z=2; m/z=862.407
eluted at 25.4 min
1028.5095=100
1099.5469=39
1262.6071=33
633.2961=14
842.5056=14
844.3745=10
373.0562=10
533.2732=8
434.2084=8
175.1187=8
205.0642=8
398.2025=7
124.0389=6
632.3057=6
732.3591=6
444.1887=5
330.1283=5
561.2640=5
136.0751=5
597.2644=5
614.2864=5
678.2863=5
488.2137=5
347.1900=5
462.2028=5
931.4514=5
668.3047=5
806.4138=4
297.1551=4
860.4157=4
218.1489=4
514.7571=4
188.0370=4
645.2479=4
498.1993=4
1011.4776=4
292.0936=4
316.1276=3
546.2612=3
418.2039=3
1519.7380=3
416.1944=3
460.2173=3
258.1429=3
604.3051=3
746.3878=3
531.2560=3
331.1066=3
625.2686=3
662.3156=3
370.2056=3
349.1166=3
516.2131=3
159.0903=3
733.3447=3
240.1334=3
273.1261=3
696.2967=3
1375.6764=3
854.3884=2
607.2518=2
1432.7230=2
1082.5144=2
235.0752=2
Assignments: 136.08 imm(Y), 175.12 y1, 205.06 b2, 235.08 int. M(+15.99)S, 240.13 int. APA, 258.14 int. SGL, 292.09 b3, 297.16 int. PAQ, 331.11 b4-H2O, 349.12 b4, 398.20 b5-CH4SO, 418.20 y3, 434.21 a5, 444.19 b5-H2O, 462.20 b5, 514.76 y9++, 546.26 y4, 561.26 b6-CH4SO, 597.26 a6, 607.25 b6-H2O, 625.27 b6, 632.31 b7-CH4SO, 633.30 y5, 668.30 a7, 678.29 b7-H2O, 696.30 b7, 732.36 y6, 860.42 y7, 931.45 y8, 1011.48 y9-NH3, 1028.51 y9, 1082.51 y10-NH3, 1099.55 y10, 1262.61 y11, 1375.68 y12, 1432.72 y13, 1519.74 y14
Potential peptides:
1) GM(+15.99)SGLYAPAQVSQQDR - 0.99
Formula: C71H114N22O26S
Theoretical neutral mass: 1722.7995 Da
Matched intensity: 72%
Order taken from the database: G1-M2, Q14-D15

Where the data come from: Peptides were produced with trypsin as the protease. How were the spectra acquired? On Q Exactive, using HCD.